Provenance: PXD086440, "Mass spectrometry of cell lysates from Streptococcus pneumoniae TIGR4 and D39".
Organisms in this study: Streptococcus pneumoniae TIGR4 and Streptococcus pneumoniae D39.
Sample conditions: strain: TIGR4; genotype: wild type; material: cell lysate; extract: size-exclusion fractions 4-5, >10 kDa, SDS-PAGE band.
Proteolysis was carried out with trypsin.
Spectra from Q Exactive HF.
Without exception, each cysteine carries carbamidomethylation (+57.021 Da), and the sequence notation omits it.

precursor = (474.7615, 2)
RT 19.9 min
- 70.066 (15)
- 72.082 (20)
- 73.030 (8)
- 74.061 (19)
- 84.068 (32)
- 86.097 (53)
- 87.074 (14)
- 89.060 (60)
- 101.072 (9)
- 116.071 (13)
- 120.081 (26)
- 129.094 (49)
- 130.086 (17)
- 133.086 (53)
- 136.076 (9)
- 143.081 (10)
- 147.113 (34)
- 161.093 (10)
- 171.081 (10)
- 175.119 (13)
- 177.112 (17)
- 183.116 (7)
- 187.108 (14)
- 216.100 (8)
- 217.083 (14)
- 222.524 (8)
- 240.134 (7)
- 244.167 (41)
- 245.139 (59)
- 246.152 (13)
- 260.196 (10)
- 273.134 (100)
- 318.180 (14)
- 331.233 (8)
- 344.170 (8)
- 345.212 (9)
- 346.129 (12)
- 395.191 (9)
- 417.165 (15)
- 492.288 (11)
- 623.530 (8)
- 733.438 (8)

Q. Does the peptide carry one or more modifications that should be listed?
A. No.

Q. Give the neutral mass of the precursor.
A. The m/z less the proton mass (1.00728), all multiplied by 2, is 947.508 Da.

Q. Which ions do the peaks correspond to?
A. 147.113 = y1, 244.167 = y2, 345.212 = y3, 492.288 = y4, 733.438 = y6, 216.100 = b2, 130.086 = y1-17, 74.061 = a1, 70.066 = imm(P), 86.097 = imm(L/I), 101.072 = imm(Q), 120.081 = imm(F)

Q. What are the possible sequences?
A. TNQIFTPK
Estimated confidence: 99%

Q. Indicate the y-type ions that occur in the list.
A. y1, y2, y3, y4 and y6.

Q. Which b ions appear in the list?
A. b2.